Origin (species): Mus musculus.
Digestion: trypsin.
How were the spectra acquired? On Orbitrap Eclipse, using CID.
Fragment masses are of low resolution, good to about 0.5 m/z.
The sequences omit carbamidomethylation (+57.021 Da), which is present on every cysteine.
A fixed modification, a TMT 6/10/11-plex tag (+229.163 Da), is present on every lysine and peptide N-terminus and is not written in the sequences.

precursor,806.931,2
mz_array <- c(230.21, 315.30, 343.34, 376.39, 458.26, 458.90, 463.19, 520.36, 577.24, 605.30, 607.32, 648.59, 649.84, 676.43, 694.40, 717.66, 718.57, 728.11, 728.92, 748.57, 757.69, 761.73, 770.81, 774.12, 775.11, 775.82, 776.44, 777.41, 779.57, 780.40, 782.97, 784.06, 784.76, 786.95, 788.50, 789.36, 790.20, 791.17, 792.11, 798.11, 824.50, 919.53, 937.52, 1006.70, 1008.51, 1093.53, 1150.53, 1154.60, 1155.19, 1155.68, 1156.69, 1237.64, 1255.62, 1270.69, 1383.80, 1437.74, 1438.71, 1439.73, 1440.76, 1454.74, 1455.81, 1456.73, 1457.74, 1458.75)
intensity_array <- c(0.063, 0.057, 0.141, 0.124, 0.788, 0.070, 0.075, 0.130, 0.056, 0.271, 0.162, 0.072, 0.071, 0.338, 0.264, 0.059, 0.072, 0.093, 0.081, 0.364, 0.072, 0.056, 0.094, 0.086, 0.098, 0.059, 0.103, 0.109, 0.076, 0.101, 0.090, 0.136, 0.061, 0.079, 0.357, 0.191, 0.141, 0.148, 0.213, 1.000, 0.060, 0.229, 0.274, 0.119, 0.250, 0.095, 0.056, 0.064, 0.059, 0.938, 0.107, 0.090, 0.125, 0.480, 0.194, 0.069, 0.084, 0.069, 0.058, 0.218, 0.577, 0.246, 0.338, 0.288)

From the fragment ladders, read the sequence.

Precursor m/z 806.931, charge 2+, neutral mass 1611.847 Da.

y-ion series, C-terminus onward, starting at 19.018 (water plus a proton):
y1 376.39: +357.37 = K(+229.16)
y3 520.36: +143.97 = a gap, perhaps G + S
y4 607.32: +86.96 = S
y5 694.40: +87.08 = S
y7 937.52: +243.12 = a gap, perhaps D + Q, or E + N, or G + W, or R + S
y8 1008.51: +70.99 = A
y9 1155.68: +147.17 = F
y10 1270.69: +115.01 = D
Taking the last y ion from MH+ leaves 342.16 = L/I with the terminal +229.16

Series: b; read from: N-terminus; start: a proton (1.007):
b1 343.34: +342.33 = L/I with the terminal +229.16
b2 458.26: +114.92 = D
b3 605.30: +147.04 = F
b4 676.43: +71.13 = A
b6 919.53: +243.10 = a gap, perhaps D + Q, or E + N, or G + W, or R + S
b8 1093.53: +174.00 = a mass that would fit S + S
b9 1150.53: +57.00 = G
b10 1237.64: +87.11 = S
Last b -> MH+ - H2O (whole peptide): 357.20 = K(+229.16)

So far the sequence reads LDFA[243.10]SSGSK, with masses in place of the unread parts. Mass does not tell L from I, so L stands for either.

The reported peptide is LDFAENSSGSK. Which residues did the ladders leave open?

The gap of 243.10 is EN, calculated 243.086.
The whole peptide comes to 1611.851 Da, against 1611.847 measured.

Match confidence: firm
Labelled peaks: [(798.11, "parent-18^2+"), (1155.68, "y9"), (458.26, "b2"), (1270.69, "y10"), (676.43, "b4"), (937.52, "y7"), (605.30, "b3"), (694.40, "y5"), (1008.51, "y8"), (919.53, "b6"), (607.32, "y4"), (343.34, "b1"), (520.36, "y3"), (376.39, "y1"), (1156.69, "y9 13C"), (1093.53, "b8"), (1237.64, "b10"), (315.30, "a1"), (577.24, "a3"), (1150.53, "b9")]